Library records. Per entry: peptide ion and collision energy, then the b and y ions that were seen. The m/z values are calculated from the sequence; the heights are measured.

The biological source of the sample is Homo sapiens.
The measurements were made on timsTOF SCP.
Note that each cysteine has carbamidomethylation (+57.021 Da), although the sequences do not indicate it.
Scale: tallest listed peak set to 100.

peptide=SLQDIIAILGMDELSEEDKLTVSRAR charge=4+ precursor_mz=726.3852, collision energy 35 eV
329.182 ... 37 [b3] | 444.209 ... 82 [b4] | 557.293 ... 38 [b5] | 695.868 ... 100 [y12^2] | 741.414 ... 41 [b7]
752.410 ... 75 [y13^2] | 816.931 ... 34 [y14^2] | 854.498 ... 37 [b8] | 874.445 ... 35 [y15^2] | 939.965 ... 42 [y16^2]
968.476 ... 55 [y17^2] | 1025.018 ... 33 [y18^2] | 1081.560 ... 5 [y19^2] | 1117.078 ... 28 [y20^2]

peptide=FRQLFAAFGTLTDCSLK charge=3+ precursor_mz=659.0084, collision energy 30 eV
417.735 ... 48 [b7^2] | 469.237 ... 80 [y8^2] | 571.282 ... 37 [y10^2] | 622.286 ... 72 [y5] | 692.388 ... 64 [b5]
723.334 ... 87 [y6] | 763.425 ... 55 [b6] | 834.462 ... 100 [b7] | 836.418 ... 61 [y7] | 836.424 ... 52 [y15^2]
937.466 ... 52 [y8] | 994.487 ... 64 [y9] | 1038.552 ... 15 [b9] | 1139.600 ... 45 [b10] | 1141.556 ... 38 [y10]
1283.630 ... 55 [y12]

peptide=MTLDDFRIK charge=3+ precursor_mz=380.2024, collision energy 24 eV
260.197 ... 52 [y2] | 282.187 ... 60 [y4^2] | 339.700 ... 68 [y5^2] | 397.214 ... 65 [y6^2] | 416.298 ... 12 [y3]
453.756 ... 81 [y7^2] | 504.280 ... 38 [y8^2] | 563.366 ... 100 [y4] | 678.393 ... 77 [y5] | 793.420 ... 88 [y6]
906.504 ... 32 [y7]

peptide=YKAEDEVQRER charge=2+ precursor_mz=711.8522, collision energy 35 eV
292.166 ... 79 [b2] | 492.245 ... 64 [b4] | 588.321 ... 74 [y4] | 607.272 ... 63 [b5] | 736.315 ... 100 [b6]
816.432 ... 92 [y6] | 835.383 ... 81 [b7] | 931.459 ... 49 [y7]

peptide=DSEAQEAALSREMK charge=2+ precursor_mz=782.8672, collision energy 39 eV
332.109 ... 86 [b3] | 650.329 ... 55 [y5] | 802.321 ... 54 [b8] | 905.487 ... 42 [y8] | 915.405 ... 100 [b9]
1034.530 ... 69 [y9] | 1162.589 ... 36 [y10]

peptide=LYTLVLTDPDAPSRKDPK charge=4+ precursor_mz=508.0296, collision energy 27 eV
244.166 ... 40 [y2] | 277.155 ... 29 [b2] | 359.193 ... 63 [y3] | 378.202 ... 62 [b3] | 414.240 ... 45 [y7^2]
449.759 ... 57 [y8^2] | 487.287 ... 35 [y4] | 491.286 ... 62 [b4] | 507.272 ... 43 [y9^2] | 555.799 ... 100 [y10^2]
590.355 ... 33 [b5] | 613.312 ... 41 [y11^2] | 643.389 ... 37 [y5] | 663.836 ... 85 [y12^2] | 703.439 ... 30 [b6]
720.378 ... 25 [y13^2] | 730.421 ... 12 [y6] | 769.912 ... 24 [y14^2] | 826.454 ... 25 [y15^2] | 827.473 ... 29 [y7]
898.510 ... 13 [y8] | 1013.537 ... 15 [y9] | 1110.590 ... 23 [y10] | 1225.617 ... 25 [y11]

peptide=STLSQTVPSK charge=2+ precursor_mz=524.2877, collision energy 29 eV
331.198 ... 83 [y3] | 430.266 ... 29 [y4] | 517.262 ... 31 [b5] | 531.314 ... 51 [y5] | 659.372 ... 47 [y6]
746.404 ... 100 [y7] | 859.488 ... 35 [y8]

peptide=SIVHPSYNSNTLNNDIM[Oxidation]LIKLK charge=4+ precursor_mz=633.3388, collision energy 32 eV
260.197 ... 92 [y2] | 388.292 ... 52 [y3] | 437.251 ... 98 [b4] | 437.793 ... 66 [y7^2] | 501.376 ... 55 [y4]
609.350 ... 100 [y10^2] | 614.460 ... 66 [y5] | 621.336 ... 52 [b6] | 665.892 ... 94 [y11^2] | 716.416 ... 43 [y12^2]
761.495 ... 43 [y6] | 773.437 ... 40 [y13^2] | 784.399 ... 55 [b7] | 816.953 ... 73 [y14^2] | 874.579 ... 45 [y7]
898.442 ... 76 [b8] | 985.474 ... 74 [b9] | 989.606 ... 39 [y8] | 999.022 ... 88 [y17^2] | 1103.649 ... 42 [y9]

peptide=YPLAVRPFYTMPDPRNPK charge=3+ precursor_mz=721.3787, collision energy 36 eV
261.123 ... 37 [b2] | 306.185 ... 90 [y5^2] | 350.711 ... 80 [b6^2] | 358.208 ... 30 [y3] | 374.207 ... 47 [b3]
412.225 ... 100 [y7^2] | 514.310 ... 49 [y4] | 528.269 ... 53 [y9^2] | 544.313 ... 51 [b5] | 554.303 ... 19 [b9^2]
604.827 ... 67 [b10^2] | 611.362 ... 73 [y5] | 726.389 ... 35 [y6] | 776.387 ... 52 [b13^2] | 823.442 ... 43 [y7]
859.446 ... 77 [y14^2] | 894.964 ... 77 [y15^2] | 944.535 ... 44 [b8] | 951.506 ... 49 [y16^2] | 954.483 ... 12 [y8]
959.985 ... 73 [b16^2] | 1008.512 ... 35 [b17^2]

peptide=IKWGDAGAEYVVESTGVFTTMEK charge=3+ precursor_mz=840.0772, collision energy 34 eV
428.218 ... 18 [y7^2] | 507.252 ... 93 [y9^2] | 508.244 ... 42 [y4] | 546.261 ... 57 [b10^2] | 550.768 ... 51 [y10^2]
595.796 ... 65 [b11^2] | 609.291 ... 45 [y5] | 615.290 ... 74 [y11^2] | 645.330 ... 72 [b12^2] | 664.824 ... 100 [y12^2]
709.851 ... 67 [b13^2] | 753.367 ... 57 [b14^2] | 756.360 ... 59 [y6] | 795.890 ... 60 [y14^2] | 799.410 ... 42 [b8]
803.891 ... 58 [b15^2] | 832.402 ... 27 [b16^2] | 855.428 ... 36 [y7] | 912.450 ... 36 [y8] | 924.440 ... 50 [y17^2]
928.452 ... 35 [b9] | 1013.497 ... 65 [y9] | 1091.516 ... 16 [b10] | 1190.584 ... 21 [b11] | 1229.572 ... 46 [y11]
1328.640 ... 38 [y12]

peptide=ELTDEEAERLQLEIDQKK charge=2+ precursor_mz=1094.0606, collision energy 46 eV
403.266 ... 100 [y3] | 518.293 ... 63 [y4] | 760.420 ... 69 [y6] | 873.504 ... 86 [y7] | 917.373 ... 50 [b8]

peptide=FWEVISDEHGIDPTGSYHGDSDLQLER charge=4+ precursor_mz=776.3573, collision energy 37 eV
334.155 ... 100 [b2] | 463.198 ... 65 [b3] | 562.266 ... 27 [b4] | 585.281 ... 40 [y10^2] | 658.388 ... 28 [y5]
666.813 ... 42 [y11^2] | 675.350 ... 20 [b5] | 710.329 ... 17 [y12^2] | 738.839 ... 21 [y13^2] | 789.363 ... 40 [y14^2]
837.890 ... 48 [y15^2] | 842.386 ... 36 [b15^2] | 860.447 ... 45 [y7] | 951.945 ... 73 [y17^2] | 967.434 ... 9 [b17^2]
980.456 ... 35 [y18^2] | 1032.496 ... 15 [y9] | 1048.985 ... 30 [y19^2] | 1169.555 ... 21 [y10] | 1214.536 ... 18 [y22^2]